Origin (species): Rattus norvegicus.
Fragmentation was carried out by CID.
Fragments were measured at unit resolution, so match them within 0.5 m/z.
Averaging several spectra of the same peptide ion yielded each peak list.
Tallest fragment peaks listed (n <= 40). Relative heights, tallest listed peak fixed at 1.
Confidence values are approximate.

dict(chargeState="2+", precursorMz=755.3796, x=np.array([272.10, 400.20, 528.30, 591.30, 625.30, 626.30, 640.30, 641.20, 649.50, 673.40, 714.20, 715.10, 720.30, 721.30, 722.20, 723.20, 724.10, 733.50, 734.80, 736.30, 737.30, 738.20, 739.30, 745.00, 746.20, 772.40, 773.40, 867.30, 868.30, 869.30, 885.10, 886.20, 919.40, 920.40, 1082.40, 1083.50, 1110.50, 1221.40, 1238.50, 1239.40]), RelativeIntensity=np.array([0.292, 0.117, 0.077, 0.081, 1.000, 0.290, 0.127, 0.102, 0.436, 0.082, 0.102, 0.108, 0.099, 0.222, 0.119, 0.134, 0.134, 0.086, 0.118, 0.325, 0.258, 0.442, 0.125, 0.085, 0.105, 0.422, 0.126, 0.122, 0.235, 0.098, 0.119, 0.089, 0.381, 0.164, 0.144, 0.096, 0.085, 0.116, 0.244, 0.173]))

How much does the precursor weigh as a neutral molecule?
Subtract 1.00728 from the m/z and multiply the result by 2: 1508.745 Da.

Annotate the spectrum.
ion	m/z
y2	272.10
y3	400.20
y4	528.30
b5	591.30
y5	625.30
y5 isotope	626.30
y10^2	649.50
b6-H2O	720.30
b6-NH3	721.30
b6-NH3 isotope	722.20
b6	738.20
b6 isotope	739.30
precursor-H2O^2	746.20
y6	772.40
y6 isotope	773.40
b7-H2O	867.30
b7-NH3	868.30
b7-NH3 isotope	869.30
y7	919.40
y7 isotope	920.40
y8	1082.40
y8 isotope	1083.50
b9	1110.50
b10-NH3	1221.40
b10	1238.50
b10 isotope	1239.40

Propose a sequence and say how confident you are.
{"VLTNYM(ox)FPQQPR": "very strong, 99%"}

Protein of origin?
Leucine-rich repeat-containing protein 7 (Lrrc7, P70587), residues 421 to 432.